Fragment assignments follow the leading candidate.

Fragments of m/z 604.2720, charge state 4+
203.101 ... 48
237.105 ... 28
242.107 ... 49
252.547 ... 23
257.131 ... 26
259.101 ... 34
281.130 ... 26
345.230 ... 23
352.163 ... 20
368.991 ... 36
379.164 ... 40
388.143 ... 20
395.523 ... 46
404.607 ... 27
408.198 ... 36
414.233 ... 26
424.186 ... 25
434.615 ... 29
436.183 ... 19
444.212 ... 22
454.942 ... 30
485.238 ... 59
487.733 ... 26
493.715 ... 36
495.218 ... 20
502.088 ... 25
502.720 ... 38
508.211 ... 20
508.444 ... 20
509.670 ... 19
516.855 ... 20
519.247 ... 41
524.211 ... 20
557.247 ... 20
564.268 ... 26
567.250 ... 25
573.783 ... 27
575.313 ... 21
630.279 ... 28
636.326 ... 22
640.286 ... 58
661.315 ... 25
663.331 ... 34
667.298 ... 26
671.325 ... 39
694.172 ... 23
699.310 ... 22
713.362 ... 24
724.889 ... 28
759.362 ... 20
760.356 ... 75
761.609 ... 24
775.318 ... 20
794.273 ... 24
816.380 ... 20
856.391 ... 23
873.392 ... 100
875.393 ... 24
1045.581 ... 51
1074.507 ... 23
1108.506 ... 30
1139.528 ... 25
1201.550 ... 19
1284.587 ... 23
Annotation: nothing assigned
Candidates: not identified
Neutral mass: 2413.059 Da

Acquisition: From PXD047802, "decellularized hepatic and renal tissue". Source species: Mus musculus. Protease: trypsin. The instrument was impact II.